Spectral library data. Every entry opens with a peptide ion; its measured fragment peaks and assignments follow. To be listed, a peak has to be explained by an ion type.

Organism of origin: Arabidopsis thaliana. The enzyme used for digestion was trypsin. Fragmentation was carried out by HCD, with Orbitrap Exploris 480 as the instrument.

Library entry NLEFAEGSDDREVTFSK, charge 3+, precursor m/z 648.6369
m=120.081 h=41 Imm-F
m=129.103 h=27 y1-H2O
m=130.086 h=7 y1-NH3
m=147.113 h=17 y1
m=191.119 h=9 int. FA-CO
m=200.140 h=100 a2
m=211.108 h=14 b2-NH3
m=219.114 h=7 int. FA
m=228.135 h=34 b2
m=231.113 h=9 int. TF-H2O
m=234.145 h=27 y2
m=249.124 h=15 int. TF
m=277.119 h=6 int. EF
m=357.178 h=12 b3
m=381.214 h=9 y3
m=482.263 h=8 y4
m=620.796 h=15 y11^2
m=685.318 h=20 y12^2
m=720.837 h=26 y13^2
m=785.864 h=7 y14-NH3^2
m=794.369 h=32 y14^2
m=849.887 h=18 y15-H2O^2
m=858.890 h=33 y15^2
m=981.505 h=8 y8
m=1240.591 h=14 y11
m=1440.669 h=9 y13
Confidence: firm, 99%